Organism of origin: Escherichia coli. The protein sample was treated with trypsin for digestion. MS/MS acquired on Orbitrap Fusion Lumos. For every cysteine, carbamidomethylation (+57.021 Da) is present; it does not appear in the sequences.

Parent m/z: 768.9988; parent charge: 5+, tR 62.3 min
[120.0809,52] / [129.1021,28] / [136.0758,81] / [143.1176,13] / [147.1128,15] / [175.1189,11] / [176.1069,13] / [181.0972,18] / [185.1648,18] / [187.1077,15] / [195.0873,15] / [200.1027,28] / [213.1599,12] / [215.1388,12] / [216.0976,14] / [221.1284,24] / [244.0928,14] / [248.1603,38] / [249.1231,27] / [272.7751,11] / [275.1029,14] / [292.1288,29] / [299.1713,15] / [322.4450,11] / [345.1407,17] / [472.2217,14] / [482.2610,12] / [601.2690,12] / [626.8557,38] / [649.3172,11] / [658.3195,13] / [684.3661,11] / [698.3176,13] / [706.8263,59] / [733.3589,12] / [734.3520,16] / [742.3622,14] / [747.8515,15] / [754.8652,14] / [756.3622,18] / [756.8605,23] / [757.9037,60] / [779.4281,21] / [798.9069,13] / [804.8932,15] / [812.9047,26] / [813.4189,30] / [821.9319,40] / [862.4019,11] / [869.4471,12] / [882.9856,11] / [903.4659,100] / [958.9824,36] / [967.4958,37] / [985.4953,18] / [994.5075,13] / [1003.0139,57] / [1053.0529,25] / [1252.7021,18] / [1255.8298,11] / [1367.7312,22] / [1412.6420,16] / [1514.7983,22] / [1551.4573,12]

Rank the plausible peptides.
1) FTNTSGFANKTQDVLLVAQYQFDFGLRPSIAYTK (confidence 99%)

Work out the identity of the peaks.
imm. F (120.0809) | y1-H2O (129.1021) | imm. Y (136.0758) | y1 (147.1128) | internal VL-CO (185.1648) | internal AQ (200.1027) | internal VL (213.1599) | internal TN (216.0976) | a2 (221.1284) | internal QD (244.0928) | y2 (248.1603) | b2 (249.1231) | internal QY (292.1288) | internal VAQ (299.1713) | internal TQD (345.1407) | y4 (482.2610) | y11++ (626.8557) | b12++ (649.3172) | y12++ (684.3661) | b13-NH3++ (698.3176) | b13++ (706.8263) | b14-NH3++ (747.8515) | b14++ (756.3622) | b14++ 13C (756.8605) | y13++ (757.9037) | y7 (779.4281) | b15++ (812.9047) | y14-NH3++ (813.4189) | y14++ (821.9319) | b16++ (869.4471) | y15++ (903.4659) | y16-NH3++ (958.9824) | y16++ (967.4958) | y17-NH3++ (994.5075) | y17++ (1003.0139) | y11 (1252.7021) | y12 (1367.7312) | b13 (1412.6420) | y13 (1514.7983)

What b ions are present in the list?
b2, b12, b13, b14, b15 and b16.

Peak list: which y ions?
y1, y2, y4, y7, y11, y12, y13, y14, y15, y16 and y17.

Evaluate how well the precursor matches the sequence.
The calculated m/z is 768.9977, so the error is +1.4 ppm.